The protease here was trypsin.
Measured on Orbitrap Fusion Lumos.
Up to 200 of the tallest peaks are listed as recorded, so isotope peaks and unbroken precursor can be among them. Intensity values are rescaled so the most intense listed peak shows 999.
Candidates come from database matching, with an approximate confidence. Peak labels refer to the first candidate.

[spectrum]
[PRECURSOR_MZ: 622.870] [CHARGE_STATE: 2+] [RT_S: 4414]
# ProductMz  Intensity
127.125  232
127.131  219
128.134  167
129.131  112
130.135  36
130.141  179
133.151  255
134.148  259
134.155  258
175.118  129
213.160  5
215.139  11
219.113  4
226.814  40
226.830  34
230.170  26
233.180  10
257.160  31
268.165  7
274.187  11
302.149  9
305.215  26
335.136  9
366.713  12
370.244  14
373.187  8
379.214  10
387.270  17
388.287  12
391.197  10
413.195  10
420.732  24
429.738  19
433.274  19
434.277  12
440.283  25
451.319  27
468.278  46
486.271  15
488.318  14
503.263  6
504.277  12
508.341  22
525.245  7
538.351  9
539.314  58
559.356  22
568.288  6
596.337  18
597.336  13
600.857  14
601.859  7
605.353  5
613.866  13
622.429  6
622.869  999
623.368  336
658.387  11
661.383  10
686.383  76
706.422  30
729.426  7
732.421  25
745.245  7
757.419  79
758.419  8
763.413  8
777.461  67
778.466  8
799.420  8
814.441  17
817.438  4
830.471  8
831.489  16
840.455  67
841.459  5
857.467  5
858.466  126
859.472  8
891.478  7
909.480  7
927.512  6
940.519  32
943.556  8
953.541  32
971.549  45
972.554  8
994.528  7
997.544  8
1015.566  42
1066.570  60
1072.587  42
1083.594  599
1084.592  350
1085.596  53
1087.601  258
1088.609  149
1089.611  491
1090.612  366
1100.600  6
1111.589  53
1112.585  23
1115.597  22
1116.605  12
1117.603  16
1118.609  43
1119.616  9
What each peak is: 175.118 [y1 +R], 274.187 [y2 +V], 387.270 [y3 +L], 488.318 [y4 +T], 559.356 [y5 +A], 706.422 [y6 +F], 777.461 [y7 +A], 468.278 [b1 +(tmtpro)-Y], 539.314 [b2 +A], 686.383 [b3 +F], 757.419 [b4 +A], 858.466 [b5 +T], 971.549 [b6 +L], 257.160 [y2-NH3], 370.244 [y3-NH3], 840.455 [b5-H2O], 953.541 [b6-H2O], 440.283 [a1], 658.387 [a3], 729.426 [a4], 830.471 [a5], 943.556 [a6], 613.866 [precursor-H2O++], 622.869 [precursor++], 391.197 [int(AFAT)], 305.215 [whole tag], 127.125 [reporter], 127.131 [reporter], 128.134 [reporter], 129.131 [reporter], 130.135 [reporter], 130.141 [reporter], 133.151 [reporter], 134.148 [reporter], 134.155 [reporter], 623.368 [precursor++ iso1], 758.419 [b4 iso1], 778.466 [y7 iso1], 841.459 [b5-H2O iso1], 859.472 [b5 iso1], 972.554 [b6 iso1]
Proposed sequence: (tmtpro)-YAFATLVR
Conf.: 99%
Alternatives: n/a
Molecular formula: C53[13C]7H94N12[15N]2O14
Backbone bonds with an ion: 7 of 7
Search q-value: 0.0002
Order taken from the database: none